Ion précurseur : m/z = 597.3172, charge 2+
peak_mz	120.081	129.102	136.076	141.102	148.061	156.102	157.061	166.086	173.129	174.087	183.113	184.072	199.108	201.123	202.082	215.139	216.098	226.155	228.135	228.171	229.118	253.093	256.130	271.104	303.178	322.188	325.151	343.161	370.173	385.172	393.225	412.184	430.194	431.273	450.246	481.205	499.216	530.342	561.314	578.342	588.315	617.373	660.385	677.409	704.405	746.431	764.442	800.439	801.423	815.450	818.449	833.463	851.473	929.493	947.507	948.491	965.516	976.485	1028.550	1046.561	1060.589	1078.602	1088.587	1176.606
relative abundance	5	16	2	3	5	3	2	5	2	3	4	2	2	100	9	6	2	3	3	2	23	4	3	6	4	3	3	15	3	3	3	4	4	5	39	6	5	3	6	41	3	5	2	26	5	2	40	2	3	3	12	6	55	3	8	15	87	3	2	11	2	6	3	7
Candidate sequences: {"DINSSVKGARF": "99%"}
Modified residues: none; Precursor mass error: -0.2 ppm; Organism: Caenorhabditis elegans; Precursor neutral mass: 1192.620 Da; Stretches of unproven order: none
Fragment matches: 120.081 [F immonium], 166.086 [y1], 174.087 [NS-CO internal], 184.072 [NS-H2O internal], 201.123 [a2], 202.082 [NS internal], 228.135 [IN internal], 228.171 [VK internal], 229.118 [b2], 322.188 [y2], 325.151 [b3-H2O], 343.161 [b3], 393.225 [y3], 412.184 [b4-H2O], 430.194 [b4], 450.246 [y4], 499.216 [b5-H2O], 561.314 [y5-NH3], 578.342 [y5], 588.315 [precursor-H2O 2+], 660.385 [y6-NH3], 677.409 [y6], 746.431 [y7-H2O], 764.442 [y7], 833.463 [y8-H2O], 851.473 [y8], 947.507 [y9-H2O], 948.491 [y9-NH3], 965.516 [y9], 1028.550 [b10], 1060.589 [y10-H2O], 1078.602 [y10]

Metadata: The sample analysed here came from Caenorhabditis elegans. Experimental condition: strain: syp-4::ha(ie29); gfp::cosa-1(meIs8); genotype: HA-tagged SYP-4, GFP-tagged COSA-1; material: meiotic nuclei from germline; time: young adult (48 hours after L1); medium: peptone-enriched nematode growth medium with E. coli OP50; treatment: bait: anti-HA antibody (SYP-4::HA); extract: anti-HA immunoprecipitation, in-gel digestion. Digested with chymotrypsin.